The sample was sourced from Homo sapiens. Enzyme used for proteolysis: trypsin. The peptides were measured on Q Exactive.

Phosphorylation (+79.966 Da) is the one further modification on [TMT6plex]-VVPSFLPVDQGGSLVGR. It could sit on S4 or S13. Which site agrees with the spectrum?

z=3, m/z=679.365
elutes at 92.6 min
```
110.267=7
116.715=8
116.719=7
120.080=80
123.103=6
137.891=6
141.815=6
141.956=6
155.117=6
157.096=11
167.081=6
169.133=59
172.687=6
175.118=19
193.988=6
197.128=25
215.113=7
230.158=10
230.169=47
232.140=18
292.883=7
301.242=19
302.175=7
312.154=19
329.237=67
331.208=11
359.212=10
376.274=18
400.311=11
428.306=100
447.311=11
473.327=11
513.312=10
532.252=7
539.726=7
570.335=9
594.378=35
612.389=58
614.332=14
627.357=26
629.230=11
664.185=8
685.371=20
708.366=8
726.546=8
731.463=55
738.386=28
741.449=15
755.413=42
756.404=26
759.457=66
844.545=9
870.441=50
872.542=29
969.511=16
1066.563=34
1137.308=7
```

Site = S13; peptide = [TMT6plex]-VVPSFLPVDQGGS[Phospho]LVGR. S13 fits b_4 at 612.389, b_5 at 759.457 and b_6 at 872.542; the alternative, S4, fails to.

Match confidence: 0.99
Fragment annotation: 428.306 b_2; 120.080 F immonium; 329.237 b_1; 759.457 b_5; 169.133 internal VP-CO; 612.389 b_4; 731.463 a_5; 870.441 y_9-H3PO4; 230.169 whole tag; 755.413 y_8-H3PO4; 594.378 b_4-H2O; 1066.563 y_11-H3PO4; 872.542 b_6; 627.357 y_7-H3PO4; 197.128 internal VP; 175.118 y_1; 312.154 internal PVD; 301.242 a_1; 232.140 y_2; 969.511 y_10-H3PO4; 741.449 b_5-H2O; 157.096 internal VG; 331.208 y_3; 400.311 a_2; 513.312 y_5-H3PO4; 844.545 a_6; 570.335 y_6-H3PO4; 215.113 y_2-NH3